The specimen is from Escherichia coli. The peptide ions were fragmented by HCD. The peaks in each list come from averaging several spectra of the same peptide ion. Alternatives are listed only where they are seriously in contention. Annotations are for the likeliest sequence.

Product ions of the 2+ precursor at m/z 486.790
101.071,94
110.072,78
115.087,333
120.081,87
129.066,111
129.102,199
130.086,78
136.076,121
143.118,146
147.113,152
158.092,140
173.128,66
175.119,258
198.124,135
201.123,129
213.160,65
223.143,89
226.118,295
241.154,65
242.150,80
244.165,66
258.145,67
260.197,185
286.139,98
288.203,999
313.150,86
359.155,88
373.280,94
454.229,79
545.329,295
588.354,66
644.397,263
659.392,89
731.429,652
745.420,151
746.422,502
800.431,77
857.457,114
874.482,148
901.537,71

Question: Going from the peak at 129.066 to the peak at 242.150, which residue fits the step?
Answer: Spacing 113.084 -> leucine or isoleucine (L/I), residue mass 113.084.

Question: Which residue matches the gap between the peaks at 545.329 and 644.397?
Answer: The distance between the peaks is 99.068, which fits the residue mass of valine (V), 99.068.

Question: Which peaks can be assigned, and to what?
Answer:
* 101.071 = a2
* 129.066 = b2
* 129.102 = y1-H2O
* 130.086 = y1-NH3
* 147.113 = y1
* 242.150 = b3
* 258.145 = internal-GLS
* 260.197 = y2
* 286.139 = internal-GDI
* 359.155 = internal-SVGD
* 373.280 = y3
* 545.329 = y5
* 644.397 = y6
* 731.429 = y7
* 901.537 = y9

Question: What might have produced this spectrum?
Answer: AGLSVGDIIK (99%)

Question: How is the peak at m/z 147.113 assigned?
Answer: m/z 147.113, ion y1, the last residue (K), charge 1+.

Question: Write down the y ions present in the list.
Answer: y1, y2, y3, y5, y6, y7 and y9.